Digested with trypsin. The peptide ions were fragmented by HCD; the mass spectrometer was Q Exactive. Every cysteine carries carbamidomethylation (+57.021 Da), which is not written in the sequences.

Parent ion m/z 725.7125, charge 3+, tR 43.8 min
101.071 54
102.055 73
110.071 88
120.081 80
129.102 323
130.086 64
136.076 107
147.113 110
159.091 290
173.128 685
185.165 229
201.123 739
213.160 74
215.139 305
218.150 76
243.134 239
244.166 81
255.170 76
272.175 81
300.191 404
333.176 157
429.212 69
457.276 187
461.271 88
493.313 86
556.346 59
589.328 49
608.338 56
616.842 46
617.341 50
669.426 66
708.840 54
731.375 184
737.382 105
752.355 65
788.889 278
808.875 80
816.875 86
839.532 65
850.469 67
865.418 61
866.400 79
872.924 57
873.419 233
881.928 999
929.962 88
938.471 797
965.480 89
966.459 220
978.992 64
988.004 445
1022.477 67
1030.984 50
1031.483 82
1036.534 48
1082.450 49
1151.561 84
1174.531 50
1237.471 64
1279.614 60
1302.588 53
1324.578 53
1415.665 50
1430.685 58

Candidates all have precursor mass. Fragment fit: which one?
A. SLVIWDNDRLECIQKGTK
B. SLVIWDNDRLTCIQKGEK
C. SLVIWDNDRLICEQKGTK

B fits best. Count of matched b and y ions: 9 for A, 12 for B and 9 for C.

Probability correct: 99%
Identified fragments:
101.071 imm(Q)
102.055 imm(E)
129.102 y1-H2O
130.086 y1-NH3
147.113 y1
159.091 imm(W)
173.128 a2
185.165 internal-LV-CO
201.123 b2
213.160 internal-LV
215.139 internal-LT
300.191 b3
333.176 y3
461.271 y4
589.328 y5
616.842 y10²⁺
617.341 y10²⁺ isotope
731.375 y12²⁺
788.889 y13²⁺
872.924 y14-H2O²⁺
873.419 y14-NH3²⁺
881.928 y14²⁺
929.962 y15-NH3²⁺
938.471 y15²⁺
978.992 y16-H2O²⁺
988.004 y16²⁺
Likely co-fragmented peptide: IEWLESHQDADIEDFKAK, 3+, precursor 725.35. Ions: y2 218.150, b2 243.134, b3 429.212, y4 493.313, y5 608.338, y6 737.382, y7 850.469, y9 1036.534, y10 1151.561, y11 1279.614, b11 1324.578